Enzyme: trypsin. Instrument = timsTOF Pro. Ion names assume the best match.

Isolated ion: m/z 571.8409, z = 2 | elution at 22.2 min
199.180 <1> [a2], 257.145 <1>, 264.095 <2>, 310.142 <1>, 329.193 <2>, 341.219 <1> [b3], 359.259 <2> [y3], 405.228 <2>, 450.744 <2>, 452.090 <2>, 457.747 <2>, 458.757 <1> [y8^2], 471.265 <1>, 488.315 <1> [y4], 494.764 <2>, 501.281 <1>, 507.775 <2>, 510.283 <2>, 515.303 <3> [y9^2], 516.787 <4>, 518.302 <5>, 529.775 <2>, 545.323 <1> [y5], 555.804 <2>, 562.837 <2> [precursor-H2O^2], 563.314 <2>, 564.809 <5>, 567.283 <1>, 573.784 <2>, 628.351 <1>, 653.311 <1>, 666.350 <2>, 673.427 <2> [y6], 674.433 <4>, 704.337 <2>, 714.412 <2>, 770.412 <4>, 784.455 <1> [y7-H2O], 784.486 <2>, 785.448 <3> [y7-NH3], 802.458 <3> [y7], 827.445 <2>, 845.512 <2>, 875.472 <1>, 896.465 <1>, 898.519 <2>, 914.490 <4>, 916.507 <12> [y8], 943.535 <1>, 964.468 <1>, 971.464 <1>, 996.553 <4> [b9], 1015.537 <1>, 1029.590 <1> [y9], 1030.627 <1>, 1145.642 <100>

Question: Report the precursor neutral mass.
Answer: Evaluating 2 × (m/z − 1.00728) gives 1141.667 Da.

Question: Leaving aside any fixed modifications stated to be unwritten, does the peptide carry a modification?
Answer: Modifications to report: none.

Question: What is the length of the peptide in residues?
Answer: Number of residues: 10.

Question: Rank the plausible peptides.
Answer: LINEKGELVK, probability 0.99

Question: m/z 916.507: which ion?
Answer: At m/z 916.507 the ion is y8, which denotes the last 8 residues (NEKGELVK), charge 1+.

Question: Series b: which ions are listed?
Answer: b3 and b9.

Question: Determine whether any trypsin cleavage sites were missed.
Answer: 1, on the C-terminal side of K5.